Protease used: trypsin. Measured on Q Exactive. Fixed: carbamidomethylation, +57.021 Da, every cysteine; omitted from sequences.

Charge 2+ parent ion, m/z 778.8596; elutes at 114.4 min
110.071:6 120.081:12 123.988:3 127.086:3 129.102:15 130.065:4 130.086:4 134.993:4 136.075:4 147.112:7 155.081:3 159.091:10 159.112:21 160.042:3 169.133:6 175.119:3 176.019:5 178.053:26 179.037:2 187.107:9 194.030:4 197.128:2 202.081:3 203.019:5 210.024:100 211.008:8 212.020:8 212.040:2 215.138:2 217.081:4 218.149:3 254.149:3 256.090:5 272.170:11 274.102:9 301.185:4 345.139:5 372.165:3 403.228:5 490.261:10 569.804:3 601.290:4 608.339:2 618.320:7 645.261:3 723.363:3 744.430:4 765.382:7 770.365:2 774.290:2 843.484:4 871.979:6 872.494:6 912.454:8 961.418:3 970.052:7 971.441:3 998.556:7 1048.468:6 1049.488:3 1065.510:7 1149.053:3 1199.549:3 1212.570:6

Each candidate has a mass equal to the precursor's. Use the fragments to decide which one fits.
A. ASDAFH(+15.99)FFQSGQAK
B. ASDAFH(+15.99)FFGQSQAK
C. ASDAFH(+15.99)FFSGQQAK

Option A. Totals of matched b and y ions: 12 for A, 10 for B and 10 for C.

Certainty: 90%
Fragment matches:
y1: 147.112
y2: 218.149
y4: 403.228
y5: 490.261
y6: 618.320
y7: 765.382
y8: 912.454
y9: 1065.510
y10: 1212.570
b3: 274.102
b4: 345.139
b6: 645.261
y1-18: 129.102
y1-17: 130.086
y6-17: 601.290
b3-18: 256.090
AFH(+15.99) internal: 372.165
imm(H): 110.071
imm(F): 120.081